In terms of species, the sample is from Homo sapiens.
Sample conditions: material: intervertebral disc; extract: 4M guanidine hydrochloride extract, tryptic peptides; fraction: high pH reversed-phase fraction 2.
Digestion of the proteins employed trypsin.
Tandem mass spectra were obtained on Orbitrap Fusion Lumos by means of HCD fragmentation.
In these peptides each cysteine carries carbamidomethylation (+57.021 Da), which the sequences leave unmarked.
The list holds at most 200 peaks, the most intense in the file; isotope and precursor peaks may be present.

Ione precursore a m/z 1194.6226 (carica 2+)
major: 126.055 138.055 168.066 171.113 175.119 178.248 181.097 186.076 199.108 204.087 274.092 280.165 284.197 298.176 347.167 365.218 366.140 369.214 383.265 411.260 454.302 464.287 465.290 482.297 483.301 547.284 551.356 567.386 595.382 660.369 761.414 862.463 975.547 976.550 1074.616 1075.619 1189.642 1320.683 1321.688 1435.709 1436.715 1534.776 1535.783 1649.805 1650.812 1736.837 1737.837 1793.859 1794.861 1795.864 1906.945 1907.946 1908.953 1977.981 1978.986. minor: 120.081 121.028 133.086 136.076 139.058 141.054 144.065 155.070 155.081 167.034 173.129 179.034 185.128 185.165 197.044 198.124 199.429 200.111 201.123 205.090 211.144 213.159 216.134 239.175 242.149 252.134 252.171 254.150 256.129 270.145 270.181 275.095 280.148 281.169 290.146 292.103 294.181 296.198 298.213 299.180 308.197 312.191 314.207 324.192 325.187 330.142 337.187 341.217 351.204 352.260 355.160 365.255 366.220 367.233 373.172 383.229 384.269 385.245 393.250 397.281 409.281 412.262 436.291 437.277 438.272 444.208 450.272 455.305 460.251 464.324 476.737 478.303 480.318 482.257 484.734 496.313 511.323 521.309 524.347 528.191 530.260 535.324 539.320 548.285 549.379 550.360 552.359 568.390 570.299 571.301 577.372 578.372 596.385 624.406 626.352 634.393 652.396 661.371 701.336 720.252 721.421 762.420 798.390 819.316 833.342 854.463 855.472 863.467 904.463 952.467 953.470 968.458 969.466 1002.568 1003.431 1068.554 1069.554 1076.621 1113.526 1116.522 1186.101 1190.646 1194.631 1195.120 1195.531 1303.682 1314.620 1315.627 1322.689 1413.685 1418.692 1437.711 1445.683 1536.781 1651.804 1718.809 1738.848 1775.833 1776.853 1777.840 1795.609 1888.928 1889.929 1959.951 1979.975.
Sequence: PTVLALGSDVDMDVLTTLSLGDR
Certainty: very strong, 98%
Alternative assignments: n/a
PTMs: none
Precursor mass error: +2.2 ppm
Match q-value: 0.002
Protein match: Collagen alpha-2(VI) chain (COL6A2, P12110)
Taxon: Homo sapiens
Precursor neutral mass: 2387.231 Da
Peptide ends: one end was not made by the enzyme
Stretches of unproven order: P1-T2
Annotated peaks: 175.119 (y1); 290.146 (y2); 347.167 (y3); 460.251 (y4); 547.284 (y5); 660.369 (y6); 761.414 (y7); 862.463 (y8); 975.547 (y9); 1074.616 (y10); 1189.642 (y11); 1320.683 (y12); 1435.709 (y13); 1534.776 (y14); 1649.805 (y15); 1736.837 (y16); 1793.859 (y17); 1906.945 (y18); 1977.981 (y19); 199.108 (b2); 298.176 (b3); 411.260 (b4); 482.297 (b5); 595.382 (b6); 652.396 (b7); 854.463 (b9); 1068.554 (b11); 1314.620 (b13); 1413.685 (b14); 330.142 (y3-NH3); 530.260 (y5-NH3); 1418.692 (y13-NH3); 1775.833 (y17-H2O); 1888.928 (y18-H2O); 181.097 (b2-H2O); 280.165 (b3-H2O); 393.250 (b4-H2O); 464.287 (b5-H2O); 577.372 (b6-H2O); 634.393 (b7-H2O); 721.421 (b8-H2O); 171.113 (a2); 270.181 (a3); 383.265 (a4); 454.302 (a5); 567.386 (a6); 624.406 (a7); 1186.101 (precursor-NH3²⁺); 173.129 (int TV-CO); 185.128 (int LA); 185.165 (int VL-CO); 201.123 (int TV); 213.159 (int VL); 242.149 (int ALG); 284.197 (int VLA); 296.198 (int TVL-H2O); 298.213 (int LAL); 314.207 (int TVL); 373.172 (int LGSD); 385.245 (int TVLA); 397.281 (int VLAL); 200.111 (b2 isotope); 281.169 (b3-H2O isotope); 299.180 (b3 isotope); 384.269 (a4 isotope); 412.262 (b4 isotope); 455.305 (a5 isotope); 465.290 (b5-H2O isotope); 483.301 (b5 isotope); 548.285 (y5 isotope); 568.390 (a6 isotope); 578.372 (b6-H2O isotope); 596.385 (b6 isotope); 661.371 (y6 isotope); 762.420 (y7 isotope); 855.472 (b9 isotope); 863.467 (y8 isotope); 976.550 (y9 isotope); 1069.554 (b11 isotope); 1075.619 (y10 isotope); 1076.621 (y10 2nd isotope); 1190.646 (y11 isotope); 1315.627 (b13 isotope); 1321.688 (y12 isotope); 1322.689 (y12 2nd isotope); 1436.715 (y13 isotope); 1437.711 (y13 2nd isotope); 1535.783 (y14 isotope); 1536.781 (y14 2nd isotope); 1650.812 (y15 isotope); 1651.804 (y15 2nd isotope); 1737.837 (y16 isotope); 1738.848 (y16 2nd isotope); 1794.861 (y17 isotope); 1795.864 (y17 2nd isotope); 1889.929 (y18-H2O isotope); 1907.946 (y18 isotope); 1908.953 (y18 2nd isotope); 1978.986 (y19 isotope); 1979.975 (y19 2nd isotope)